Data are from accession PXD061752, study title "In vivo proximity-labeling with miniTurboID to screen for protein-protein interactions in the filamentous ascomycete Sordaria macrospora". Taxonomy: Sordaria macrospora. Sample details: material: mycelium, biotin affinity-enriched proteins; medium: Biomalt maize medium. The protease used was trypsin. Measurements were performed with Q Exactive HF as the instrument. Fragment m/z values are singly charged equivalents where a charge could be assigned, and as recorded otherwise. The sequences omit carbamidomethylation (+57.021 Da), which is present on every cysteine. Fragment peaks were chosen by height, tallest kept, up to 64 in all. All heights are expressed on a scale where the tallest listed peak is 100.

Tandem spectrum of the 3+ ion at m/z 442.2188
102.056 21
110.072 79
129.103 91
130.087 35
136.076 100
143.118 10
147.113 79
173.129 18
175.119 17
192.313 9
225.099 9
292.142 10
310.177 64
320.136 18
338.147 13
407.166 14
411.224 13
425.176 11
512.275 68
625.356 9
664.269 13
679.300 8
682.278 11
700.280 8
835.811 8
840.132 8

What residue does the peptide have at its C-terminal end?
K = lysine.

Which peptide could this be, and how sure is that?
EAHSSTSITTYK
Match probability: 99%

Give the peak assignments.
102.056 is a1, 110.072 is imm H, 129.103 is y1-H2O, 130.087 is y1-NH3, 136.076 is imm Y, 147.113 is y1, 225.099 is int HS, 310.177 is y2, 320.136 is b3-H2O, 338.147 is b3, 407.166 is b4-H2O, 411.224 is y3, 425.176 is b4, 512.275 is y4, 625.356 is y5, 682.278 is b7-H2O